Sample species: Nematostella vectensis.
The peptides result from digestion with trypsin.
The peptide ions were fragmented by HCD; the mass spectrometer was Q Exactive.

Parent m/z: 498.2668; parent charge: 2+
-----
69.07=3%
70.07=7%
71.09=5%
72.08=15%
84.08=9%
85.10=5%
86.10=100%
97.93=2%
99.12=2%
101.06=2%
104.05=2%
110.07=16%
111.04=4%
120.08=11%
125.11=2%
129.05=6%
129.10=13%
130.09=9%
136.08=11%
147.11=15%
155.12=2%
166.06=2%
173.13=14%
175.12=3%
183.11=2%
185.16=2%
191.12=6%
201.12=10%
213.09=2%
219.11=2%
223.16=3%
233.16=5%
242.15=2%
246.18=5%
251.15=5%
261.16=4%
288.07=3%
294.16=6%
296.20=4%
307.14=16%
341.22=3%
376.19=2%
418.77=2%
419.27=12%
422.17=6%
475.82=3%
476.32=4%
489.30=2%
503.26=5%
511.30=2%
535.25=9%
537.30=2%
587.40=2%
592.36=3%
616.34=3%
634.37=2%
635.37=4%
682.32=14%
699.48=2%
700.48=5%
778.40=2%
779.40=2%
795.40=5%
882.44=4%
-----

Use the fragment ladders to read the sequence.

The precursor's neutral mass is 994.519 Da, given m/z 498.2668 and charge 2+.

Series: y; read from: C-terminus; start: water plus a proton (19.018):
y1 147.11: +128.09 = K
y2 307.14: +160.03 = C(+57.02)
y3 422.17: +115.03 = D
y5 682.32: +260.15 = a gap that may be F + L/I (this step gives no order)
y6 795.40: +113.08 = L/I
y7 882.44: +87.04 = S
Remaining mass between the last y ion and MH+: 113.09 = L/I

These singly charged ions give only part of the sequence: LSL<gap 260.15>DC(+57.02)K. Leu and Ile weigh the same, so both are written L.

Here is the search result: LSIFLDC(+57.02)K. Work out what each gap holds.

Gap 260.15 -> FL (260.152)
Total: 994.516 Da calculated, 994.519 Da from the precursor.

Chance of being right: 99%
Annotated peaks:
86.10 → immonium L/I
307.14 → y(2)
147.11 → y(1)
173.13 → a(2)
682.32 → y(5)
129.10 → y(1)-18
120.08 → immonium F
201.12 → b(2)
130.09 → y(1)-17
84.08 → immonium K-17
422.17 → y(3)
795.40 → y(6)
233.16 → internal IF-28
296.20 → b(3)-18
882.44 → y(7)
261.16 → internal IF
376.19 → internal FLD
183.11 → b(2)-18